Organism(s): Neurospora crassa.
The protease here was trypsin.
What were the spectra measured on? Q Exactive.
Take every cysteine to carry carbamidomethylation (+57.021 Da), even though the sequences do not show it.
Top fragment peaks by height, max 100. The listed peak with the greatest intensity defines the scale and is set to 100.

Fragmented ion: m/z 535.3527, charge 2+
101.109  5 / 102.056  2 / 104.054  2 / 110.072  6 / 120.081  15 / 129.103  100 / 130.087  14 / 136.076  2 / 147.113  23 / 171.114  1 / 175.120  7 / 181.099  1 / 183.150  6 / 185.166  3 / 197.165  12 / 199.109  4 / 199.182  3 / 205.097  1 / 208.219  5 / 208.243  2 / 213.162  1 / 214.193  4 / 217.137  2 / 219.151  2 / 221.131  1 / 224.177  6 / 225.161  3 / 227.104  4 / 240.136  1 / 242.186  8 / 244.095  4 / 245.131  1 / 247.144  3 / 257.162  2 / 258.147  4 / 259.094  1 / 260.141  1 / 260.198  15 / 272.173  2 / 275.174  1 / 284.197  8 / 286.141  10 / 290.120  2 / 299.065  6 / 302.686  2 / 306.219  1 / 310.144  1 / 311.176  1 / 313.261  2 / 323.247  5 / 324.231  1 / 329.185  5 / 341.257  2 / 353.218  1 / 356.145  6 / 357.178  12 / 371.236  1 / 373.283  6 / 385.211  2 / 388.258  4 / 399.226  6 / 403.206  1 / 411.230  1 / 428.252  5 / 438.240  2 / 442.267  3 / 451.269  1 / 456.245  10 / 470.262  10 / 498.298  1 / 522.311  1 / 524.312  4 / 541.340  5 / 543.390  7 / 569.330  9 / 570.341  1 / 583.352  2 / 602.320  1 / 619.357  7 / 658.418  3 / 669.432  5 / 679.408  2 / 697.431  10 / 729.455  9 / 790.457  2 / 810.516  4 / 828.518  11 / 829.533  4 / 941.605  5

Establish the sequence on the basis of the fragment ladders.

The neutral mass of the precursor (m/z 535.3527, 2+) is 1068.691 Da.

y series, read from the C-terminus, starting from water plus a proton (19.018):
y1 147.113: +128.095 = K
y2 260.198: +113.085 = L/I
y3 373.283: +113.085 = L/I
y5 543.390: +170.107 = perhaps A + V, or G + L/I (order unknown)
y6 658.418: +115.028 = D
y7 729.455: +71.037 = A
y8 828.518: +99.063 = V
y9 941.605: +113.087 = L/I
Last y ion to MH+: 128.09 = K

b series (read from the N-terminus; start 1.007, a proton):
b2 242.186: +241.179 = perhaps K + L/I (order unknown)
b3 341.257: +99.071 = V
b? 697.431: +356.174 = a gap, left open
b? 810.516: +113.085 = L/I
MH+ - H2O - last b ion: 241.17 = perhaps K + L/I (order unknown)

Sequence with mass gaps: KLVAD<gap 170.107>LLK. L is written for L/I.

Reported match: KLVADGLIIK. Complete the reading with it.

170.107: GL, 170.106 by calculation
Peptide mass: 1068.691 Da (calculated).

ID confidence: almost certain, 99%
Fragment assignments:
mz,ion
129.103,y1-H2O
147.113,y1
260.198,y2
130.087,y1-NH3
357.178,internal ADGL
828.518,y8
286.141,internal VAD
697.431,b7
729.455,y7
284.197,internal LVA
242.186,b2
543.390,y5
373.283,y3
224.177,b2-H2O
399.226,internal LVAD
101.109,a1
669.432,a7
323.247,b3-H2O
941.605,y9
244.095,internal ADG
810.516,b8
214.193,a2
225.161,b2-NH3
658.418,y6
313.261,a3
679.408,b7-H2O
341.257,b3
324.231,b3-NH3